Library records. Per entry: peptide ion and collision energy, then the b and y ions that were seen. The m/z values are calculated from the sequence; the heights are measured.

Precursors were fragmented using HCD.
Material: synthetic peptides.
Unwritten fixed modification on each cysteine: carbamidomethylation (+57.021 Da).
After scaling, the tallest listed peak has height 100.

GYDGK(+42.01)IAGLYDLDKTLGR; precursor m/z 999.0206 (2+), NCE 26
moz=175.119 | relInt=7 | annotation=y1
moz=232.140 | relInt=7 | annotation=y2
moz=336.119 | relInt=4 | annotation=b3
moz=345.224 | relInt=5 | annotation=y3
moz=446.272 | relInt=10 | annotation=y4
moz=563.246 | relInt=26 | annotation=b5
moz=574.367 | relInt=21 | annotation=y5
moz=625.841 | relInt=2 | annotation=y11++
moz=661.359 | relInt=5 | annotation=y12++
moz=676.330 | relInt=19 | annotation=b6
moz=689.394 | relInt=8 | annotation=y6
moz=717.901 | relInt=14 | annotation=y13++
moz=747.367 | relInt=14 | annotation=b7
moz=802.478 | relInt=17 | annotation=y7
moz=802.954 | relInt=11 | annotation=y14++
moz=804.389 | relInt=6 | annotation=b8
moz=831.465 | relInt=55 | annotation=y15++
moz=888.978 | relInt=21 | annotation=y16++
moz=917.505 | relInt=23 | annotation=y8
moz=1080.568 | relInt=39 | annotation=y9
moz=1193.652 | relInt=10 | annotation=y10
moz=1195.563 | relInt=5 | annotation=b11
moz=1250.674 | relInt=67 | annotation=y11
moz=1321.711 | relInt=100 | annotation=y12
moz=1423.674 | relInt=5 | annotation=b13
moz=1434.795 | relInt=43 | annotation=y13

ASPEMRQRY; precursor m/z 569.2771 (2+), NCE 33
moz=159.076 | relInt=29 | annotation=b2
moz=338.182 | relInt=7 | annotation=y2
moz=377.195 | relInt=100 | annotation=y5++
moz=466.241 | relInt=21 | annotation=y3
moz=478.740 | relInt=86 | annotation=b8++
moz=490.243 | relInt=100 | annotation=y7++
moz=533.759 | relInt=29 | annotation=y8++
moz=672.313 | relInt=14 | annotation=b6
moz=800.372 | relInt=7 | annotation=b7
moz=979.478 | relInt=14 | annotation=y7

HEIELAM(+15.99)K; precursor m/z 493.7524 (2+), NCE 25
moz=147.113 | relInt=24 | annotation=y1
moz=267.109 | relInt=100 | annotation=b2
moz=294.148 | relInt=23 | annotation=y2
moz=311.663 | relInt=2 | annotation=b5++
moz=347.182 | relInt=10 | annotation=b6++
moz=365.185 | relInt=12 | annotation=y3
moz=380.193 | relInt=16 | annotation=b3
moz=420.700 | relInt=5 | annotation=b7++
moz=478.269 | relInt=19 | annotation=y4
moz=509.235 | relInt=19 | annotation=b4
moz=607.312 | relInt=18 | annotation=y5
moz=622.320 | relInt=18 | annotation=b5
moz=693.357 | relInt=43 | annotation=b6
moz=720.396 | relInt=88 | annotation=y6
moz=840.392 | relInt=20 | annotation=b7
moz=849.439 | relInt=60 | annotation=y7

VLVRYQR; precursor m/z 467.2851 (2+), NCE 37
moz=175.119 | relInt=100 | annotation=y1
moz=213.160 | relInt=90 | annotation=b2
moz=303.178 | relInt=12 | annotation=y2
moz=311.675 | relInt=8 | annotation=y4++
moz=312.228 | relInt=4 | annotation=b3
moz=361.209 | relInt=19 | annotation=y5++
moz=417.751 | relInt=27 | annotation=y6++
moz=466.241 | relInt=71 | annotation=y3
moz=468.329 | relInt=29 | annotation=b4
moz=622.342 | relInt=2 | annotation=y4
moz=631.393 | relInt=12 | annotation=b5
moz=721.410 | relInt=10 | annotation=y5
moz=759.451 | relInt=27 | annotation=b6
moz=834.494 | relInt=4 | annotation=y6

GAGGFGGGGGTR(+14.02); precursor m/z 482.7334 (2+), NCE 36
moz=129.066 | relInt=9 | annotation=b2
moz=186.087 | relInt=5 | annotation=b3
moz=189.135 | relInt=8 | annotation=y1
moz=243.109 | relInt=9 | annotation=b4
moz=347.204 | relInt=2 | annotation=y3
moz=361.683 | relInt=3 | annotation=y8++
moz=404.225 | relInt=5 | annotation=y4
moz=461.247 | relInt=11 | annotation=y5
moz=518.268 | relInt=30 | annotation=y6
moz=575.290 | relInt=100 | annotation=y7
moz=722.358 | relInt=16 | annotation=y8
moz=779.379 | relInt=7 | annotation=y9
moz=836.401 | relInt=11 | annotation=y10

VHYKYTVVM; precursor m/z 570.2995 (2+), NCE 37
moz=150.058 | relInt=48 | annotation=y1
moz=237.135 | relInt=100 | annotation=b2
moz=249.127 | relInt=30 | annotation=y2
moz=346.182 | relInt=11 | annotation=b5++
moz=396.706 | relInt=8 | annotation=b6++
moz=400.198 | relInt=49 | annotation=b3
moz=446.240 | relInt=5 | annotation=b7++
moz=520.765 | relInt=2 | annotation=y8++
moz=528.293 | relInt=14 | annotation=b4
moz=691.356 | relInt=17 | annotation=b5
moz=740.401 | relInt=2 | annotation=y6
moz=792.404 | relInt=21 | annotation=b6
moz=891.472 | relInt=15 | annotation=b7
moz=903.464 | relInt=3 | annotation=y7
moz=990.541 | relInt=1 | annotation=b8

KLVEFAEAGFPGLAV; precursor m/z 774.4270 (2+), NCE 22
moz=118.086 | relInt=1 | annotation=y1
moz=189.123 | relInt=16 | annotation=y2
moz=302.207 | relInt=2 | annotation=y3
moz=341.255 | relInt=4 | annotation=b3
moz=456.282 | relInt=100 | annotation=y5
moz=470.297 | relInt=3 | annotation=b4
moz=546.790 | relInt=5 | annotation=b10++
moz=595.316 | relInt=3 | annotation=b11++
moz=603.350 | relInt=4 | annotation=y6
moz=617.366 | relInt=5 | annotation=b5
moz=623.827 | relInt=23 | annotation=b12++
moz=660.372 | relInt=4 | annotation=y7
moz=680.369 | relInt=53 | annotation=b13++
moz=688.403 | relInt=6 | annotation=b6
moz=715.888 | relInt=49 | annotation=b14++
moz=731.409 | relInt=6 | annotation=y8
moz=817.445 | relInt=9 | annotation=b7
moz=860.451 | relInt=3 | annotation=y9
moz=888.483 | relInt=8 | annotation=b8
moz=931.488 | relInt=3 | annotation=y10
moz=945.504 | relInt=6 | annotation=b9
moz=1078.557 | relInt=2 | annotation=y11
moz=1092.572 | relInt=91 | annotation=b10
moz=1207.599 | relInt=2 | annotation=y12
moz=1246.647 | relInt=13 | annotation=b12
moz=1359.731 | relInt=11 | annotation=b13

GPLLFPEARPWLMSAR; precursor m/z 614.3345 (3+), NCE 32
moz=155.081 | relInt=28 | annotation=b2
moz=175.119 | relInt=4 | annotation=y1
moz=268.166 | relInt=27 | annotation=b3
moz=381.250 | relInt=7 | annotation=b4
moz=528.318 | relInt=3 | annotation=b5
moz=544.295 | relInt=23 | annotation=y9++
moz=608.816 | relInt=3 | annotation=y10++
moz=657.343 | relInt=100 | annotation=y11++
moz=730.877 | relInt=91 | annotation=y12++
moz=787.419 | relInt=55 | annotation=y13++
moz=843.961 | relInt=23 | annotation=y14++
moz=860.445 | relInt=7 | annotation=y7

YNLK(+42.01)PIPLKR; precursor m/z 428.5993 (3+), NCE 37
moz=175.119 | relInt=29 | annotation=y1
moz=257.179 | relInt=10 | annotation=y4++
moz=278.114 | relInt=26 | annotation=b2
moz=303.214 | relInt=7 | annotation=y2
moz=391.198 | relInt=11 | annotation=b3
moz=416.298 | relInt=11 | annotation=y3
moz=447.300 | relInt=5 | annotation=y7++
moz=513.351 | relInt=100 | annotation=y4
moz=561.303 | relInt=6 | annotation=b4
moz=626.435 | relInt=7 | annotation=y5
moz=723.488 | relInt=96 | annotation=y6
moz=893.593 | relInt=8 | annotation=y7

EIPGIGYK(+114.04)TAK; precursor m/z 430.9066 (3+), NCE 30
moz=147.113 | relInt=16 | annotation=y1
moz=218.150 | relInt=10 | annotation=y2
moz=243.134 | relInt=9 | annotation=b2
moz=319.198 | relInt=23 | annotation=y3
moz=362.703 | relInt=6 | annotation=y5++
moz=391.214 | relInt=3 | annotation=y6++
moz=397.208 | relInt=3 | annotation=b4
moz=447.756 | relInt=4 | annotation=y7++
moz=476.267 | relInt=3 | annotation=y8++
moz=524.793 | relInt=100 | annotation=y9++
moz=561.336 | relInt=16 | annotation=y4
moz=724.399 | relInt=15 | annotation=y5
moz=730.377 | relInt=6 | annotation=b7
moz=781.420 | relInt=60 | annotation=y6
moz=894.504 | relInt=18 | annotation=y7
moz=951.526 | relInt=42 | annotation=y8

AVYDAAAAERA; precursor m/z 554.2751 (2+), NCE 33
moz=171.113 | relInt=39 | annotation=b2
moz=246.156 | relInt=11 | annotation=y2
moz=330.177 | relInt=4 | annotation=y7++
moz=334.176 | relInt=4 | annotation=b3
moz=375.199 | relInt=11 | annotation=y3
moz=446.236 | relInt=42 | annotation=y4
moz=449.203 | relInt=8 | annotation=b4
moz=469.222 | relInt=2 | annotation=y9++
moz=517.273 | relInt=80 | annotation=y5
moz=520.240 | relInt=4 | annotation=b5
moz=588.310 | relInt=100 | annotation=y6
moz=659.347 | relInt=76 | annotation=y7
moz=662.314 | relInt=3 | annotation=b7
moz=774.374 | relInt=65 | annotation=y8
moz=937.437 | relInt=79 | annotation=y9
moz=1036.506 | relInt=2 | annotation=y10

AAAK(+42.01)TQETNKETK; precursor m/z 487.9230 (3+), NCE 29
moz=143.081 | relInt=38 | annotation=b2
moz=147.113 | relInt=5 | annotation=y1
moz=248.160 | relInt=14 | annotation=y2
moz=384.224 | relInt=3 | annotation=b4
moz=489.249 | relInt=4 | annotation=y8++
moz=539.772 | relInt=44 | annotation=y9++
moz=624.825 | relInt=42 | annotation=y10++
moz=660.344 | relInt=100 | annotation=y11++
moz=695.862 | relInt=28 | annotation=y12++
moz=720.389 | relInt=5 | annotation=y6
moz=849.431 | relInt=12 | annotation=y7
moz=977.490 | relInt=5 | annotation=y8
moz=1078.537 | relInt=21 | annotation=y9

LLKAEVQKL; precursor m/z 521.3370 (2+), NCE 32
moz=132.102 | relInt=24 | annotation=y1
moz=227.175 | relInt=20 | annotation=b2
moz=260.197 | relInt=58 | annotation=y2
moz=327.713 | relInt=3 | annotation=b6++
moz=355.270 | relInt=3 | annotation=b3
moz=388.255 | relInt=9 | annotation=y3
moz=408.253 | relInt=70 | annotation=y7++
moz=426.307 | relInt=17 | annotation=b4
moz=455.790 | relInt=5 | annotation=b8++
moz=464.795 | relInt=47 | annotation=y8++
moz=487.324 | relInt=16 | annotation=y4
moz=555.350 | relInt=16 | annotation=b5
moz=616.366 | relInt=19 | annotation=y5
moz=654.419 | relInt=24 | annotation=b6
moz=687.404 | relInt=64 | annotation=y6
moz=782.477 | relInt=22 | annotation=b7
moz=815.499 | relInt=100 | annotation=y7
moz=928.583 | relInt=16 | annotation=y8

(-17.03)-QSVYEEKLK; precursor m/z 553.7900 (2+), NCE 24
moz=147.113 | relInt=46 | annotation=y1
moz=260.197 | relInt=21 | annotation=y2
moz=298.140 | relInt=11 | annotation=b3
moz=388.292 | relInt=32 | annotation=y3
moz=405.224 | relInt=95 | annotation=y6++
moz=454.758 | relInt=39 | annotation=y7++
moz=461.203 | relInt=25 | annotation=b4
moz=498.274 | relInt=4 | annotation=y8++
moz=517.334 | relInt=56 | annotation=y4
moz=590.246 | relInt=14 | annotation=b5
moz=646.377 | relInt=100 | annotation=y5
moz=719.288 | relInt=7 | annotation=b6
moz=809.440 | relInt=63 | annotation=y6
moz=960.467 | relInt=40 | annotation=b8